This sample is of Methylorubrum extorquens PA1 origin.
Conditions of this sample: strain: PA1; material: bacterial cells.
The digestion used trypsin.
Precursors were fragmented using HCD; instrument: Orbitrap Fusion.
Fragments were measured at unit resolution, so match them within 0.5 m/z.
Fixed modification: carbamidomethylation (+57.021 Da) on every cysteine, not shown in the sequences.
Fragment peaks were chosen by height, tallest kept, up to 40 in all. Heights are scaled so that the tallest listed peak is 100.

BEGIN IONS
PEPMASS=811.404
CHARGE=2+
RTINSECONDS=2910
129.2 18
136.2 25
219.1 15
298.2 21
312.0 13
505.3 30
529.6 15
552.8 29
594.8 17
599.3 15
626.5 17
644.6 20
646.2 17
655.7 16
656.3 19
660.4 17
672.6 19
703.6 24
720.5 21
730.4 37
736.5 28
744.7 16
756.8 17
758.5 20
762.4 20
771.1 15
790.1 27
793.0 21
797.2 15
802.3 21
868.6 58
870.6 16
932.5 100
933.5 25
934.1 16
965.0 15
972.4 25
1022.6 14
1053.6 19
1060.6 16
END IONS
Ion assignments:
219.1 b2
505.3 b5
594.8 y11^2
736.5 y6
802.3 parent-18^2
868.6 b9-18
932.5 y8
933.5 y8 M+1
1060.6 y9
Putative peptide: FATNAGQPVAELM(+15.99)TR (fairly confident)
PTMs: oxidation on M13; Molecular formula: C69H112N20O23S; Calculated monoisotopic mass: 1620.7930 Da; Explained intensity: 34%; Bonds covered: 6 of 14; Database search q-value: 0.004; Protein: Inosine-5'-monophosphate dehydrogenase (guaB, A0A1S1P243); Taxon: Methylorubrum extorquens; Measured neutral mass: 1620.793 Da